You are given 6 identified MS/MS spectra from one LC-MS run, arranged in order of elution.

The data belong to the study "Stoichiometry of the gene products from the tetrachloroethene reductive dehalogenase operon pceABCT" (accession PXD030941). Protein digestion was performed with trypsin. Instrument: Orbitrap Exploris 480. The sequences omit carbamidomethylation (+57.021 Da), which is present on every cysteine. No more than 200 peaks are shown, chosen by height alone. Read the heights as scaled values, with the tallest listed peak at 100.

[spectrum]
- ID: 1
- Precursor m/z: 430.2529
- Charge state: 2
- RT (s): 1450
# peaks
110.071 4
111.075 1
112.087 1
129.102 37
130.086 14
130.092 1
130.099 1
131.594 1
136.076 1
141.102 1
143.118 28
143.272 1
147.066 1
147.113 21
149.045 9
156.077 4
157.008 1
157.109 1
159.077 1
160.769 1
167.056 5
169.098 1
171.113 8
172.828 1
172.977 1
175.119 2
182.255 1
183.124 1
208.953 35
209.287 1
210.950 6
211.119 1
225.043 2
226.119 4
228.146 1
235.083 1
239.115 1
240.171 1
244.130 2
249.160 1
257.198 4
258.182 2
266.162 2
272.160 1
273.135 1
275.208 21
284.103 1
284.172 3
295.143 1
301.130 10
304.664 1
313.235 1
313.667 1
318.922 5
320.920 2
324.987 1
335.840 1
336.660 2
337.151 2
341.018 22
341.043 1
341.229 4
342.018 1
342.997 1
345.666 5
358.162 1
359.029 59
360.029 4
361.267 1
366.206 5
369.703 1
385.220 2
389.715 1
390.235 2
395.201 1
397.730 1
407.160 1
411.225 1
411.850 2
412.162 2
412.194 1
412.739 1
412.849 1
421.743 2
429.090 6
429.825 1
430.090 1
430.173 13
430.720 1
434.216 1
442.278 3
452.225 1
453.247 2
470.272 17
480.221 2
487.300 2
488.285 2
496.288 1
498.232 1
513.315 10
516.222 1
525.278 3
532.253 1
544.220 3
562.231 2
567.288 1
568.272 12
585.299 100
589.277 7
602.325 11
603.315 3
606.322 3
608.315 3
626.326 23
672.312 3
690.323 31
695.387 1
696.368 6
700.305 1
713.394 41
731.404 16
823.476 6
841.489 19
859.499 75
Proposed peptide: RALEDKK
Assignment confidence: high, 95%
Marked peaks: 112.087 is immonium R-NH3; 129.102 is y1-H2O; 130.086 is y1-NH3; 147.113 is y1; 211.119 is b2-NH3; 228.146 is b2; 257.198 is y2-H2O; 258.182 is y2-NH3; 275.208 is y2; 313.235 is a3; 341.229 is b3; 358.162 is internal LED; 390.235 is y3; 421.743 is parent-NH3^2+; 442.278 is a4; 453.247 is b4-NH3; 470.272 is b4; 567.288 is b5-H2O; 568.272 is b5-NH3; 585.299 is b5; 695.387 is b6-H2O; 696.368 is b6-NH3; 713.394 is b6; 859.499 is parent

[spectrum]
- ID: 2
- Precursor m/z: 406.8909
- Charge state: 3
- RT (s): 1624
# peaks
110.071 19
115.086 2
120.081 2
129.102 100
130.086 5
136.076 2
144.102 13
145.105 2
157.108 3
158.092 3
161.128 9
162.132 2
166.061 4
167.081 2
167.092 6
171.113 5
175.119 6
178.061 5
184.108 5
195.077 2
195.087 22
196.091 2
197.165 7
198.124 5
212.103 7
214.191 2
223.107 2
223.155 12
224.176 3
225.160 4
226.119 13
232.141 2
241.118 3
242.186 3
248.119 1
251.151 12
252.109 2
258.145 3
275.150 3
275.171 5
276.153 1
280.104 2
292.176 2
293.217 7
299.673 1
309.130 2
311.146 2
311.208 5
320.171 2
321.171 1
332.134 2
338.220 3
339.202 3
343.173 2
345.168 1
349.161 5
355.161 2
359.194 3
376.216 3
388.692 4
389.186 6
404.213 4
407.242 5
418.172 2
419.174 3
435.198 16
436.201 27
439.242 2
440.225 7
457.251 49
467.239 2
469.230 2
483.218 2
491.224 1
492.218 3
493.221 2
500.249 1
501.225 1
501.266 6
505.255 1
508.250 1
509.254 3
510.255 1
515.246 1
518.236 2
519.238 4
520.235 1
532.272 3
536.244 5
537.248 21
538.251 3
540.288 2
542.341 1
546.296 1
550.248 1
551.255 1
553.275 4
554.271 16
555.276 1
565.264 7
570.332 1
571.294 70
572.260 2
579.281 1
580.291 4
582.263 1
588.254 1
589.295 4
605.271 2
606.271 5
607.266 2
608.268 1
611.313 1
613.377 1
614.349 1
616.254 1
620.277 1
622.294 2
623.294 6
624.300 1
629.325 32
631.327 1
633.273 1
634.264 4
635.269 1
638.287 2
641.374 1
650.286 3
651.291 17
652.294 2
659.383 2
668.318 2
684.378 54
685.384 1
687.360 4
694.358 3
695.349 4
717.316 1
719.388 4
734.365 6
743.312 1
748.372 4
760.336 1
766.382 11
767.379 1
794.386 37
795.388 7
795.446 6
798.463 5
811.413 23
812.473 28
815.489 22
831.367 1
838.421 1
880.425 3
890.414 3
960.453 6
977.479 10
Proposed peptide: LKPNHPQEGAK
Assignment confidence: high, 90%
Marked peaks: 110.071 is immonium H; 129.102 is y1-H2O; 130.086 is y1-NH3; 214.191 is a2; 224.176 is b2-H2O; 225.160 is b2-NH3; 242.186 is b2; 258.145 is y3-NH3; 275.171 is y3; 404.213 is y4; 501.266 is b9^2+; 515.246 is y5-NH3; 532.272 is y5; 611.313 is y6-H2O; 629.325 is y6; 748.372 is y7-H2O; 766.382 is y7; 767.379 is y7 iso1; 880.425 is y8; 960.453 is y9-NH3; 977.479 is y9

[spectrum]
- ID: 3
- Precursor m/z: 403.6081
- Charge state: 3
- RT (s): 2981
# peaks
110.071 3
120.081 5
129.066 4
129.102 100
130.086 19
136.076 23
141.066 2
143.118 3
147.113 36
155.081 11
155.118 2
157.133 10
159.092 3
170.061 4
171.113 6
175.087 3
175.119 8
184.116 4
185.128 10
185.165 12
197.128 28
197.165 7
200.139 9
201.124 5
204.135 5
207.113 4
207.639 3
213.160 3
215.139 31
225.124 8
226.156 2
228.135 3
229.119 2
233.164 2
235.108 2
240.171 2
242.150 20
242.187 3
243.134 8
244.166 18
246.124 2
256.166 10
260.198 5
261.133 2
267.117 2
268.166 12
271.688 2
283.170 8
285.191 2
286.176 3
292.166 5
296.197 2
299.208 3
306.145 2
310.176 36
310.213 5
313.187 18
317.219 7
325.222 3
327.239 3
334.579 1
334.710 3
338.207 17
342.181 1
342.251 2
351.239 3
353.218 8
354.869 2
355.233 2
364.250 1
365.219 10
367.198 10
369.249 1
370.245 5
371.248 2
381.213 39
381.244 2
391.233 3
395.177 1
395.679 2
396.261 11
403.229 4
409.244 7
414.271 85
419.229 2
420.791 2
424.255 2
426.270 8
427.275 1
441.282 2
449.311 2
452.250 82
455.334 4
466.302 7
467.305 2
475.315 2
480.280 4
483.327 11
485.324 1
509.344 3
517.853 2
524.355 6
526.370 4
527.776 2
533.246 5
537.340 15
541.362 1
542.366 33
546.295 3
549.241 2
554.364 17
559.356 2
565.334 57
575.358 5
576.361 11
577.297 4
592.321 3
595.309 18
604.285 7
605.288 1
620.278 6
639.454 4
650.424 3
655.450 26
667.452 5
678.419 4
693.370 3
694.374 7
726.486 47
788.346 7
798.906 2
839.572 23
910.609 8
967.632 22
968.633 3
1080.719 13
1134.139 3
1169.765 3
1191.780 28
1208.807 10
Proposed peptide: KLGALAIKPGLK
Assignment confidence: very high, 99%
Marked peaks: 129.102 is y1-H2O; 130.086 is y1-NH3; 147.113 is y1; 207.639 is y4^2+; 233.164 is b5-H2O^2+; 242.150 is internal LGA; 242.187 is b2; 256.166 is internal ALA; 260.198 is y2; 268.166 is internal PGL; 271.688 is y5^2+; 299.208 is b3; 313.187 is internal GALA; 317.219 is y3; 325.222 is b7-H2O^2+; 342.251 is a4; 353.218 is b4-NH3; 355.233 is y7-NH3^2+; 369.249 is internal ALAI; 370.245 is b4; 371.248 is b4 iso1; 396.261 is y4-H2O; 414.271 is y4; 455.334 is a5; 466.302 is b5-NH3; 467.305 is b5-NH3 iso1; 475.315 is b10^2+; 483.327 is b5; 526.370 is a6; 537.340 is b6-NH3; 542.366 is y5; 554.364 is b6; 639.454 is a7; 650.424 is b7-NH3; 655.450 is y6; 667.452 is b7; 726.486 is y7; 839.572 is y8; 910.609 is y9; 967.632 is y10; 968.633 is y10 iso1; 1080.719 is y11; 1208.807 is parent

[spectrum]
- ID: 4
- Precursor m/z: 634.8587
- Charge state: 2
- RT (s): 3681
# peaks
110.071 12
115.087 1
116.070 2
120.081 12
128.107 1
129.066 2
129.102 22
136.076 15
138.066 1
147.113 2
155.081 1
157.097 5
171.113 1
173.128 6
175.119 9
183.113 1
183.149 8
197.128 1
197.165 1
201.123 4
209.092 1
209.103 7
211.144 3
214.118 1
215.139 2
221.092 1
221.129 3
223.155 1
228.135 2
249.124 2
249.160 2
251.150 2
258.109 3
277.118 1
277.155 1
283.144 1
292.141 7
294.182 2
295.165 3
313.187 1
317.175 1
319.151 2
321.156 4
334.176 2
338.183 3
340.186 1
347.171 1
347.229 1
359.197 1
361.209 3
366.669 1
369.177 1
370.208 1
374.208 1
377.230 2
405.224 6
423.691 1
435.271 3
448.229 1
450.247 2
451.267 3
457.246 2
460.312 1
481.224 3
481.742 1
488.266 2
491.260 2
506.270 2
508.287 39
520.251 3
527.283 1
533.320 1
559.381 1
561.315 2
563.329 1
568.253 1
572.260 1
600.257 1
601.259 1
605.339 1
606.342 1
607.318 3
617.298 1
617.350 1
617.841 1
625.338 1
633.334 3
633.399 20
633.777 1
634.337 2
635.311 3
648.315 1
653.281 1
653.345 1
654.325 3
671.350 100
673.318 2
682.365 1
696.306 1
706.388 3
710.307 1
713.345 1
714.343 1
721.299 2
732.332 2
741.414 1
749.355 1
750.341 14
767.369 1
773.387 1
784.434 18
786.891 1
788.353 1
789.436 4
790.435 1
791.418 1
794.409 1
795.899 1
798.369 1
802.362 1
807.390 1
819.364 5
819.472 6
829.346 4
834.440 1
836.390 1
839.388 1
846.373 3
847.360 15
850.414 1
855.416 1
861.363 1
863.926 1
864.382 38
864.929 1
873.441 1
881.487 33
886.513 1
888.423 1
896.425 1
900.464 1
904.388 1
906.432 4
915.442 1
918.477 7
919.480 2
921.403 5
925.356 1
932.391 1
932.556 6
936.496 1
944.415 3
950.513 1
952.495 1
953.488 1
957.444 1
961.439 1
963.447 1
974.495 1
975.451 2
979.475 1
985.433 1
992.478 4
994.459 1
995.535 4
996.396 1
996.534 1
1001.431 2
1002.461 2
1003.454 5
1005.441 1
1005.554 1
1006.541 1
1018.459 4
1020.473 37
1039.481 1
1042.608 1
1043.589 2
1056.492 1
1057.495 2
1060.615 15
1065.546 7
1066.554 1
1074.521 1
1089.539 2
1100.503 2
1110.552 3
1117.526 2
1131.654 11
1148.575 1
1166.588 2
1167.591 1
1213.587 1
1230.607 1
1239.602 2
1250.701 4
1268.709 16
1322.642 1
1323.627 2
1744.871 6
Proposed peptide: HAQILVGDFLR
Assignment confidence: high, 90%
Marked peaks: 110.071 is immonium H; 120.081 is immonium F; 175.119 is y1; 209.103 is b2; 319.151 is b3-H2O; 435.271 is y3; 450.247 is b4; 491.260 is b9^2+; 563.329 is b5; 607.318 is y5; 706.388 is y6; 819.472 is y7; 834.440 is b8; 932.556 is y8; 1042.608 is y9-H2O; 1043.589 is y9-NH3; 1060.615 is y9; 1131.654 is y10; 1268.709 is parent
Probably mixed in: GVPGHLTEDNPLYGLYR (3+), giving 157.097 is b2; 338.183 is y2; 448.229 is b5; 451.267 is y3; 508.287 is y4; 561.315 is b6; 671.350 is y5; 784.434 is y6; 881.487 is y7; 906.432 is b9; 995.535 is y8; 1020.473 is b10; 1110.552 is y9; 1117.526 is b11; 1230.607 is b12; 1239.602 is y10; 1744.871 is y15

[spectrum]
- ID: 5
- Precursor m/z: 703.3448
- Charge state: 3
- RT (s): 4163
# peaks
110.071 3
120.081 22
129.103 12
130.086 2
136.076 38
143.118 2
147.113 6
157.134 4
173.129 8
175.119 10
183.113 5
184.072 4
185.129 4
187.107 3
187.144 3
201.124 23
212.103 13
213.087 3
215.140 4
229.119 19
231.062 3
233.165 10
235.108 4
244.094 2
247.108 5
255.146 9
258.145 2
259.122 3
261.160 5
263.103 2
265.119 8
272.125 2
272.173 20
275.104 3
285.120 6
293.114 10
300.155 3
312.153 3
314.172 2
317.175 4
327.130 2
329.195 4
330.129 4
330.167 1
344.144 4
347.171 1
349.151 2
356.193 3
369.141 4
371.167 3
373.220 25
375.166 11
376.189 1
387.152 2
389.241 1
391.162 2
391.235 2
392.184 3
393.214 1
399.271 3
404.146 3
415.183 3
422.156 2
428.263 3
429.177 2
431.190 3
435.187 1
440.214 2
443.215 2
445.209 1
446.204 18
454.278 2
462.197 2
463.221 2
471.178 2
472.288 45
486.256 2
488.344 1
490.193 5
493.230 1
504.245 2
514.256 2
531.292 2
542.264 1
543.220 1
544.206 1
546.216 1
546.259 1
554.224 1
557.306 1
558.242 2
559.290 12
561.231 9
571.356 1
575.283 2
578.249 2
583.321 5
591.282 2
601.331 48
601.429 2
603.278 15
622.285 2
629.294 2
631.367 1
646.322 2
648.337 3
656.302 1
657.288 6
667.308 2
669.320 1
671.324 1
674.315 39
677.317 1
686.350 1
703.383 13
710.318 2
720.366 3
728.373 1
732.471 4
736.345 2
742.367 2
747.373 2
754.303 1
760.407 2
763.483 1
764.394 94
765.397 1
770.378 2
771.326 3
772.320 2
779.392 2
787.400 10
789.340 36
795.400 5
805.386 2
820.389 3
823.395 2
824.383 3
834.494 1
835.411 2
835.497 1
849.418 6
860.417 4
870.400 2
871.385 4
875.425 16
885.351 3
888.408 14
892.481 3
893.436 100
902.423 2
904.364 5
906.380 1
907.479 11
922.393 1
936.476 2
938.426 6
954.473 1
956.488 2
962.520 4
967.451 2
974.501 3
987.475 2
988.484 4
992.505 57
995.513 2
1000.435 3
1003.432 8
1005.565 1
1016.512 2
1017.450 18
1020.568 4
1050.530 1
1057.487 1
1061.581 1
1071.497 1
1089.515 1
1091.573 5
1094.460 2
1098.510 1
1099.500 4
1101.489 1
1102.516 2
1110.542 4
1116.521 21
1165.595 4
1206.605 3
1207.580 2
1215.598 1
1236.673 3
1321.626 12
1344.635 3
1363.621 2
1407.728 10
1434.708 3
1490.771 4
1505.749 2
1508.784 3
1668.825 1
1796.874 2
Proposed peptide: IDPNYAIDDVVEYEVTPR
Assignment confidence: very high, 99%
Marked peaks: 136.076 is immonium Y; 157.134 is internal AI-CO; 175.119 is y1; 185.129 is internal AI; 201.124 is a2; 212.103 is internal PN; 213.087 is internal DP; 229.119 is b2; 231.062 is internal DD; 235.108 is internal YA; 255.146 is y2-NH3; 265.119 is internal EY-CO; 272.173 is y2; 275.104 is internal EY-H2O; 293.114 is internal EY; 300.155 is internal AID; 314.172 is internal DVV; 327.130 is internal DPN; 330.129 is internal DDV; 330.167 is internal EVT; 344.144 is internal IDD; 349.151 is internal NYA; 356.193 is y3-NH3; 373.220 is y3; 375.166 is internal PNY; 392.184 is internal VEY; 404.146 is internal EYE-H2O; 415.183 is internal AIDD; 422.156 is internal EYE; 440.214 is b4; 443.215 is internal IDDV; 446.204 is internal PNYA; 454.278 is y4-H2O; 463.221 is internal YAID; 472.288 is y4; 490.193 is internal DPNY; 493.230 is internal YEVT; 559.290 is internal PNYAI; 575.283 is a5; 583.321 is y5-H2O; 601.331 is y5; 603.278 is b5; 646.322 is a6; 656.302 is b6-H2O; 657.288 is b6-NH3; 674.315 is b6; 747.373 is y6-NH3; 764.394 is y6; 765.397 is y6 iso1; 770.378 is b7-NH3; 787.400 is b7; 875.425 is y7-H2O; 893.436 is y7; 902.423 is b8; 974.501 is y8-H2O; 992.505 is y8; 1000.435 is b9-NH3; 1017.450 is b9; 1091.573 is y9; 1098.510 is b10-H2O; 1099.500 is b10-NH3; 1116.521 is b10; 1206.605 is y10; 1215.598 is b11; 1321.626 is y11; 1344.635 is b12; 1434.708 is y12; 1505.749 is y13; 1668.825 is y14

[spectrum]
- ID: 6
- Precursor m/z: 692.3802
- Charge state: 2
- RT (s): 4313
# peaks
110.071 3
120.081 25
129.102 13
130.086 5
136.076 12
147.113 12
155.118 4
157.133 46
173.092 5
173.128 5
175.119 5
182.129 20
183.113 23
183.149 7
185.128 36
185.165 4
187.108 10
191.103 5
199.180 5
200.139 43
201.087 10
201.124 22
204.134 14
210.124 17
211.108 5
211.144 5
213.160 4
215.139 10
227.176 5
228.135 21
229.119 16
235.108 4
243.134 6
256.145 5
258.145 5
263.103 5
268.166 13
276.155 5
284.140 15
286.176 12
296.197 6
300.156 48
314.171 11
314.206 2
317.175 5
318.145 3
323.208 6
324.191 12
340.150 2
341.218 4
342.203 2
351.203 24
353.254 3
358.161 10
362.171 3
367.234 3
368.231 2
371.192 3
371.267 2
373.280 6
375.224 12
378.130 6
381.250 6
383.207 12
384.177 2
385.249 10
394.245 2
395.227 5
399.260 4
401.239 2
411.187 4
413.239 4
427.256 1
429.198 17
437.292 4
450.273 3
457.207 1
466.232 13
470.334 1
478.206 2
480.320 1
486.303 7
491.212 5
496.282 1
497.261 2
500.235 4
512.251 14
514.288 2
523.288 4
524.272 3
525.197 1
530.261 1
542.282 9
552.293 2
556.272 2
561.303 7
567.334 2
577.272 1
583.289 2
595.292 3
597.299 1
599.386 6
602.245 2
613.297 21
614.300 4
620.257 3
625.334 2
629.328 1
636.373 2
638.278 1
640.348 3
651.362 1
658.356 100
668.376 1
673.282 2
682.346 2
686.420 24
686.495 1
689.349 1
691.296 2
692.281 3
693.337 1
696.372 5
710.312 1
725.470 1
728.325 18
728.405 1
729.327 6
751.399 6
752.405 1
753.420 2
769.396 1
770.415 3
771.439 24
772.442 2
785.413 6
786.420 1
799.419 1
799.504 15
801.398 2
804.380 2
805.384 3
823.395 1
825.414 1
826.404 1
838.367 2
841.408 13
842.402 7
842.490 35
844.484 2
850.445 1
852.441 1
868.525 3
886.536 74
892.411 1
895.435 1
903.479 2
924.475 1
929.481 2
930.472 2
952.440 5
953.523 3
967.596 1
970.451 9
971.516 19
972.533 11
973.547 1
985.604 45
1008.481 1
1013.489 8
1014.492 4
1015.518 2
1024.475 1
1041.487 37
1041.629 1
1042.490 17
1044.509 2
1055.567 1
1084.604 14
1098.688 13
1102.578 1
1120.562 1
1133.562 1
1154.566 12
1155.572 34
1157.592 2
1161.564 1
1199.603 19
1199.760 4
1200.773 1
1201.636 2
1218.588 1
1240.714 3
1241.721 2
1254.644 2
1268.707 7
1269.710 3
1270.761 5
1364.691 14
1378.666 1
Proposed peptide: ALDLEALPWVEK
Assignment confidence: very high, 99%
Marked peaks: 129.102 is y1-H2O; 130.086 is y1-NH3; 147.113 is y1; 157.133 is a2; 185.128 is b2; 258.145 is y2-H2O; 276.155 is y2; 300.156 is b3; 314.171 is internal LEA; 340.150 is internal DLE-H2O; 342.203 is internal LDL; 358.161 is internal DLE; 375.224 is y3; 383.207 is internal PWV; 395.227 is b4-H2O; 413.239 is b4; 427.256 is internal LEAL; 429.198 is internal DLEA; 512.251 is internal PWVE; 514.288 is a5; 524.272 is b5-H2O; 542.282 is b5; 561.303 is y4; 640.348 is y5-H2O; 658.356 is y5; 771.439 is y6; 772.442 is y6 iso1; 971.516 is y8; 1084.604 is y9
Probably mixed in: QVIAELDFDFGK (2+), giving 204.134 is y2; 228.135 is b2; 341.218 is b3; 351.203 is y3; 466.232 is y4; 613.297 is y5; 728.325 is y6; 841.408 is y7; 970.451 is y8; 1041.487 is y9; 1154.566 is y10